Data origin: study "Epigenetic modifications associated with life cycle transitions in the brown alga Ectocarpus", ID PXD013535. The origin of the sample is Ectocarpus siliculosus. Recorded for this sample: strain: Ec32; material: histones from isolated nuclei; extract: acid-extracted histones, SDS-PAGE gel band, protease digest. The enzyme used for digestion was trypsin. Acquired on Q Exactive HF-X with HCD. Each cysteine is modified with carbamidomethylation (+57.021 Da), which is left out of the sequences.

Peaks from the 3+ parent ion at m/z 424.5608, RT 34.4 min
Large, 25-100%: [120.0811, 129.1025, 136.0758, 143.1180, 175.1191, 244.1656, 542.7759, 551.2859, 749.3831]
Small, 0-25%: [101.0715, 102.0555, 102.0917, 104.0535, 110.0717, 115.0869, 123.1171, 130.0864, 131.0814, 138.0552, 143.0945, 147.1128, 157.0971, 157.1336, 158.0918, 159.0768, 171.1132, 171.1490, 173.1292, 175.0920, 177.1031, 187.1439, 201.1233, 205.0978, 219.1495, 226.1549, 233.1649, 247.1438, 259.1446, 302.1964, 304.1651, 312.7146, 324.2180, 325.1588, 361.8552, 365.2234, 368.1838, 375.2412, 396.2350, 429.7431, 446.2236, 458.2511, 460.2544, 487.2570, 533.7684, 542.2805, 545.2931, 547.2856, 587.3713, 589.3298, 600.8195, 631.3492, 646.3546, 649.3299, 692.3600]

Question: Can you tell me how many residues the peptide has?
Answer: The peptide is 11 residues long.

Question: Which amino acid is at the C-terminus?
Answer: R, that is, arginine.

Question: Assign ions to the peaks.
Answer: {"imm Q": 101.0715, "imm E": 102.0555, "a2": 143.1180, "y1-NH3": 158.0918, "b2": 171.1132, "y1": 175.1191, "y2": 304.1651, "y6²⁺": 365.2234, "y7²⁺": 429.7431, "y4": 460.2544, "y8²⁺": 487.2570, "y9-H2O²⁺": 542.2805, "y9-NH3²⁺": 542.7759, "y9²⁺": 551.2859, "y10²⁺": 600.8195}

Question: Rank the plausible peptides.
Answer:
1) AVQDEIRGVER (almost certain, 99%)